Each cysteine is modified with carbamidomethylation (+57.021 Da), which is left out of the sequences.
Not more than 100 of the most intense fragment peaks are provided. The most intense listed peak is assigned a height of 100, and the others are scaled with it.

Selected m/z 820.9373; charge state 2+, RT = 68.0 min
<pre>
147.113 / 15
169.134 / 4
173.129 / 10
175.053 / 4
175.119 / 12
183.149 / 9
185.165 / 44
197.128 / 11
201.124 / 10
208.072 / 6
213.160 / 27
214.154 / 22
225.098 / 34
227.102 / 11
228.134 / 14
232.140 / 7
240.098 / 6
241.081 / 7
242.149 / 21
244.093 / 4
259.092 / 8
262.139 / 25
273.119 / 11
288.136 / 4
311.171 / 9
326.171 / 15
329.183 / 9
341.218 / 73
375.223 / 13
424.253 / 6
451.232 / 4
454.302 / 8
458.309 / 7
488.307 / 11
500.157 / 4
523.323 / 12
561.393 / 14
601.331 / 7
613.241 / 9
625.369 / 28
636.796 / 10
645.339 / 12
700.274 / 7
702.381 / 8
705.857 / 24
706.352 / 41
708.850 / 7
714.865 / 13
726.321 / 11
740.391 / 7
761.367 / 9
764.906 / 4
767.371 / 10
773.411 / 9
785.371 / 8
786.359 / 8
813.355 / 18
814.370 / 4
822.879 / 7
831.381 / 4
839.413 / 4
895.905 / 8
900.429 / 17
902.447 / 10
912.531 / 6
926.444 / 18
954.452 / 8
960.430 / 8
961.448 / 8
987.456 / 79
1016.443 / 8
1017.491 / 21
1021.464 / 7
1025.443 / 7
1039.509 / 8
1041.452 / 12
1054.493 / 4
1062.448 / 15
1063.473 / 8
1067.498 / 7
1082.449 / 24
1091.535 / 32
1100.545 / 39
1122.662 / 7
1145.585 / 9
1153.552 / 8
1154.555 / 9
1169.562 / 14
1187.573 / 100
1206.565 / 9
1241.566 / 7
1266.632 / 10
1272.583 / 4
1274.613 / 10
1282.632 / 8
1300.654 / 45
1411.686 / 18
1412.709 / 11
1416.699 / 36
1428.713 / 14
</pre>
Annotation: 147.113: y1 | 173.129: internal LS-28 | 185.165: a2 | 201.124: internal LS | 213.160: b2 | 214.154: internal QL-28 | 228.134: internal VQ | 242.149: internal QL | 262.139: y2 | 311.171: internal QLS-18 | 329.183: internal QLS | 341.218: b3 | 375.223: y3 | 454.302: b4 | 488.307: y4 | 500.157: internal SCDH | 523.323: b5-18 | 625.369: y5 | 705.857: y12-18^2 | 706.352: y12-17^2 | 714.865: y12^2 | 740.391: y6 | 900.429: y7 | 987.456: y8 | 1100.545: y9 | 1169.562: y10-18 | 1187.573: y10 | 1300.654: y11 | 1411.686: y12-17 | 1428.713: y12
ID: LVQLSISCDHLIDK (99%)
Calculated mass: 1639.8603 Da
Precursor mass error: -0.2 ppm
Cleavages seen: 12 of 13
Protein: Copine-1 (CPNE1, Q99829)
Location: 7-20
Protein's organism: Homo sapiens

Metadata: Taxonomy: Homo sapiens. Experimental condition: strain: NB4; material: cells; medium: RPMI-1640; method: label-free nanoLC-MS/MS, Q Exactive, Top10 HCD. The fragments were produced by HCD.